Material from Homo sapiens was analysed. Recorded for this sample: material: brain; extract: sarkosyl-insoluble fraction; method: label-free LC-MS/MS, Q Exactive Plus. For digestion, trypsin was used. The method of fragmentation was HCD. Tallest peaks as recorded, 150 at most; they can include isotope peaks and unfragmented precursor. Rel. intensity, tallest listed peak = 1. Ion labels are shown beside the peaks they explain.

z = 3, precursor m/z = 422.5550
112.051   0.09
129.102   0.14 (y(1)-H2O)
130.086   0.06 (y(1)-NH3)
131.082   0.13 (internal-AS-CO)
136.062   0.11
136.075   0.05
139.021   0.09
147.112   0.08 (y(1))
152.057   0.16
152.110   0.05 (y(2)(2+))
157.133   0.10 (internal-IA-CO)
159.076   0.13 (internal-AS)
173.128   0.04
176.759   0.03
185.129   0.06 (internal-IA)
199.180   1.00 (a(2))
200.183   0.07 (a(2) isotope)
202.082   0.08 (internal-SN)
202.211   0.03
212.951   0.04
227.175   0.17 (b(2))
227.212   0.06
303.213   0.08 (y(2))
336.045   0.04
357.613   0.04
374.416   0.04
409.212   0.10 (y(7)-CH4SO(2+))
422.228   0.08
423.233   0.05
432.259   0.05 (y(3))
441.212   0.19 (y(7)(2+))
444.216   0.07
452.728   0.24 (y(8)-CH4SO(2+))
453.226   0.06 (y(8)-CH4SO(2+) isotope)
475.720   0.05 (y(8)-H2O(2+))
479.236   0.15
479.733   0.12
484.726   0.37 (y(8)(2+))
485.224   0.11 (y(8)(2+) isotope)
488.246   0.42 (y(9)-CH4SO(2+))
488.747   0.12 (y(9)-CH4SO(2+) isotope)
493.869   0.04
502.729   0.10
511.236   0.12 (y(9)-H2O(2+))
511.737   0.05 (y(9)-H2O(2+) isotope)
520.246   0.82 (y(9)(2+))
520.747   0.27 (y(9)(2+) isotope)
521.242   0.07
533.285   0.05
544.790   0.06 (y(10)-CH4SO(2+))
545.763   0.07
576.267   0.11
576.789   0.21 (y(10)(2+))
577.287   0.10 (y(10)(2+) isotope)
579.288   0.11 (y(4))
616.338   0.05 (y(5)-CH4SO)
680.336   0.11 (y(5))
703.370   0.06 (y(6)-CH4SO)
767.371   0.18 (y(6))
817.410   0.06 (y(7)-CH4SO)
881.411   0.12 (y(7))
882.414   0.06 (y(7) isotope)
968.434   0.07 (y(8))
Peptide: LIASNSTM[+15.9949]ERK
Confidence in the match: 99%
Modifications: oxidation on M8 | Intensity explained: 78% | Protein: Actin-like protein 6B (ACTL6B, O94805)